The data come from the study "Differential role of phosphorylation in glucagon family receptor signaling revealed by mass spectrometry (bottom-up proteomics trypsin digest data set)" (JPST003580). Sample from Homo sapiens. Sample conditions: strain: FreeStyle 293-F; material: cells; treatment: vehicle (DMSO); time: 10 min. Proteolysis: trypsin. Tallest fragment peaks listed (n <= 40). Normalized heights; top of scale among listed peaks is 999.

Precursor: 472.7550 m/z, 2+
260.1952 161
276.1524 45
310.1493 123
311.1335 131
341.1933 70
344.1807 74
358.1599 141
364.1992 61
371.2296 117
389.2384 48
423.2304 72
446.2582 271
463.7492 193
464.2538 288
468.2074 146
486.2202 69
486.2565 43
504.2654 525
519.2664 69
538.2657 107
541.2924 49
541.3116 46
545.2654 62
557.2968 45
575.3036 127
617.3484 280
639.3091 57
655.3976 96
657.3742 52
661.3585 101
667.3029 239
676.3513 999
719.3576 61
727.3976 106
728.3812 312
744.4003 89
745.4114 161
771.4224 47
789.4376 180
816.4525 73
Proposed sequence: QAQIDELK (prob. 99%)
Modifications: none; Molecular formula: C40H69N11O15; Mass error: -2.1 ppm; Explained intensity: 50%; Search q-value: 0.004; Organism: Homo sapiens; Precursor neutral mass: 943.495 Da; Order taken from the database: L7-K8
Identified fragments: {"260.1952": "y2", "310.1493": "b3-H2O", "311.1335": "b3-NH3", "358.1599": "IDE internal", "364.1992": "y6-H2O++", "371.2296": "y3-H2O", "389.2384": "y3", "423.2304": "b4-H2O", "463.7492": "prec-H2O++", "486.2202": "QIDE internal", "486.2565": "y4-H2O", "504.2654": "y4", "538.2657": "b5-H2O", "617.3484": "y5", "667.3029": "b6-H2O", "727.3976": "y6-H2O", "728.3812": "y6-NH3", "745.4114": "y6", "816.4525": "y7"}